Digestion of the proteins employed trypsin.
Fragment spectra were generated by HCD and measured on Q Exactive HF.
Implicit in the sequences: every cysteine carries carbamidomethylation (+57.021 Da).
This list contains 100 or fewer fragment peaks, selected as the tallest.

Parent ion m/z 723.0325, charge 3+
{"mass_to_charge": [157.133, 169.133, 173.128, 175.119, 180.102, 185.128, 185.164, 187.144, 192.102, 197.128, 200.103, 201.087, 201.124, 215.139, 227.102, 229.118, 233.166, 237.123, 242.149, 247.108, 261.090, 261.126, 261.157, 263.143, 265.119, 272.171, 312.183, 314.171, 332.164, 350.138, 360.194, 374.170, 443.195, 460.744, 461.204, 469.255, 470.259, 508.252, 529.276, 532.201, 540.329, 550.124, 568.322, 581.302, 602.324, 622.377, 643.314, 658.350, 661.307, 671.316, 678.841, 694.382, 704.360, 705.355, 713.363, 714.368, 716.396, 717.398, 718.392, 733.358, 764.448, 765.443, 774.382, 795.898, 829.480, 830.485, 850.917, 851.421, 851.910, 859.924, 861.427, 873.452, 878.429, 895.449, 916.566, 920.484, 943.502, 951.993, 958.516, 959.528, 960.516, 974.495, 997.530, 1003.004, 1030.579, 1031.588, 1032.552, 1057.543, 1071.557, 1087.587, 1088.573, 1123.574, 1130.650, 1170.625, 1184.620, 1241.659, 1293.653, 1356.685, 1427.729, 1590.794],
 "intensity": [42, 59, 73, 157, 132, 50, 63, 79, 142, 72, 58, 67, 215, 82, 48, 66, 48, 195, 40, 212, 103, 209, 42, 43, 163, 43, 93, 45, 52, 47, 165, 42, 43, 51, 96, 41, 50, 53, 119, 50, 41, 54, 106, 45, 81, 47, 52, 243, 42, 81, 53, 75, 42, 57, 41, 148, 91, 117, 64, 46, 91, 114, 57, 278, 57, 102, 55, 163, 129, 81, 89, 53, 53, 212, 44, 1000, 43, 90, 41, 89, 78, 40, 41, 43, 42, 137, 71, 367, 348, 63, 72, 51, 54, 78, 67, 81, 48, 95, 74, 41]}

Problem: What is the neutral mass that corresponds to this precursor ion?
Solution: It comes to 2166.076 Da, via (m/z − 1.00728) × 3.

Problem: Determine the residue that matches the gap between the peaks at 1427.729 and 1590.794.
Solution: The difference is 163.065, which corresponds to tyrosine (Y), residue mass 163.063.

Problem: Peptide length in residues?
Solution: 19 residues.

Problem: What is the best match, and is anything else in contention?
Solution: {"YTLAQYADALHPEIFSTAR": "confident"}

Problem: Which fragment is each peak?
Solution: internal-LA-CO (157.133) | y1 (175.119) | internal-LA (185.128) | internal-TL-CO (187.144) | internal-TL-H2O (197.128) | internal-AQ (200.103) | internal-TL (215.139) | internal-PE (227.102) | a2 (237.123) | b2-H2O (247.108) | b2 (265.119) | internal-YAD (350.138) | b3-H2O (360.194) | y8++ (460.744) | y9++ (529.276) | y5 (581.302) | y12++ (678.841) | y6 (694.382) | y13-H2O++ (705.355) | y13++ (714.368) | y14++ (795.898) | y15-H2O++ (850.917) | y15-NH3++ (851.421) | y15++ (859.924) | y16++ (895.449) | y8 (920.484) | y17++ (951.993) | y9 (1057.543) | y10 (1170.625) | y11 (1241.659) | y12 (1356.685) | y13 (1427.729) | y14 (1590.794)

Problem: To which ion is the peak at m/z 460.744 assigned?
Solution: m/z 460.744 is due to y8++, that is, the last 8 residues (PEIFSTAR), charge 2+.

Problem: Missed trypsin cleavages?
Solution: The peptide contains none.

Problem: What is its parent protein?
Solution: 5'-nucleotidase domain-containing protein 2 (NT5DC2, Q9H857), residues 76 to 94.

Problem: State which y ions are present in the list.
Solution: y1, y5, y6, y8, y9, y10, y11, y12, y13, y14, y15, y16 and y17.